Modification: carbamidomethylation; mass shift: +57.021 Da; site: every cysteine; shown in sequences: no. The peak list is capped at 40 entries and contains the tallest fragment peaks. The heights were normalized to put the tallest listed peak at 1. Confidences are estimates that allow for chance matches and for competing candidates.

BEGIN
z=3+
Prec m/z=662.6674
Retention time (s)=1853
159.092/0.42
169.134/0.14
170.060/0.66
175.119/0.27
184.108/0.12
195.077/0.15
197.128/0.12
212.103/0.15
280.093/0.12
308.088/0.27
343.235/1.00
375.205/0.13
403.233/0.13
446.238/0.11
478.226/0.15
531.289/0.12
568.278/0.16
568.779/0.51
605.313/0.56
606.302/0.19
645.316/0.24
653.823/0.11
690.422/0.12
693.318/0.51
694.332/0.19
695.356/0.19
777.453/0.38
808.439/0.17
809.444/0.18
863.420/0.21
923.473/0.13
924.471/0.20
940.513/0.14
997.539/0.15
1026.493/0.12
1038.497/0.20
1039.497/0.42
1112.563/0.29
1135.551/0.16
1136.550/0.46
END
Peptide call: IKFEEALEYGISQESSR
P(correct): 90%
Mass error: +3.1 ppm
Bonds covered: 5 of 16
Measured neutral mass: 1984.980 Da
Order not shown by the fragments: I1-E8, G10-I11, S12-Q13, E14-S16
Assignments: 693.318 -> y6 | 175.119 -> y1 | 863.420 -> y8 | 478.226 -> y4 | 1026.493 -> y9
Probable second peptide in the scan: NPNGYSFSIPVK [z=2] - 212.103 -> b2 | 343.235 -> y3 | 690.422 -> y6 | 777.453 -> y7 | 940.513 -> y8 | 997.539 -> y9

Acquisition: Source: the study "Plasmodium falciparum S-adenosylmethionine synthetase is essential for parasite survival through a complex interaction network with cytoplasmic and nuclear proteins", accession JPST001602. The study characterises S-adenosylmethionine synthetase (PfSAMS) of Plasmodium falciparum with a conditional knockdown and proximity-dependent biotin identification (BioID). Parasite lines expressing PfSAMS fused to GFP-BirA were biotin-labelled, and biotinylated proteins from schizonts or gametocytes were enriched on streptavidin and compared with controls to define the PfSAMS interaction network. Sample details: organism: Plasmodium falciparum; strain: NF54; extract: streptavidin pull-down of biotinylated proteins; method: nanoLC-MS/MS Orbitrap Exploris 480 DDA positive mode. The proteins had been digested by trypsin. Fragmentation = HCD.